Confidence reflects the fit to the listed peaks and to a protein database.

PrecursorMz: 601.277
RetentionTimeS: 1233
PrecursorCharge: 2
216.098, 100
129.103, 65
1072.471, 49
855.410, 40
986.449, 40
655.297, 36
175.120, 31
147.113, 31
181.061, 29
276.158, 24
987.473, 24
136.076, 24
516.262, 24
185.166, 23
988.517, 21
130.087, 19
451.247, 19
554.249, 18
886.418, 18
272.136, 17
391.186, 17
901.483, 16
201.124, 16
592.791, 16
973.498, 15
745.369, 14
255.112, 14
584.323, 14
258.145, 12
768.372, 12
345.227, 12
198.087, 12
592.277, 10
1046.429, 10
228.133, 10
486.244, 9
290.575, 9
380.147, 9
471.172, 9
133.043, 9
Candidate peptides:
#1 SQMSITYDEK (prob. 99%)
Mods: none
Formula: C50H80N12O20S
Explained intensity: 54%
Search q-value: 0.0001
Precursor neutral mass: 1200.539 Da
Fragment annotation: 216.098 b2 | 129.103 y1-H2O | 855.410 y7 | 986.449 y8 | 655.297 y5 | 147.113 y1 | 276.158 y2 | 136.076 imm. Y | 130.087 y1-NH3 | 554.249 y4 | 391.186 y3 | 201.124 int(SI) | 258.145 y2-H2O | 768.372 y6 | 198.087 b2-H2O | 592.277 precursor-H2O++ | 380.147 int(TYD)

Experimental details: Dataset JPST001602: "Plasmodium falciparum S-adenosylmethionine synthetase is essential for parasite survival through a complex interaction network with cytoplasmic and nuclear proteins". The protease here was trypsin. The experiment used HCD for fragmentation.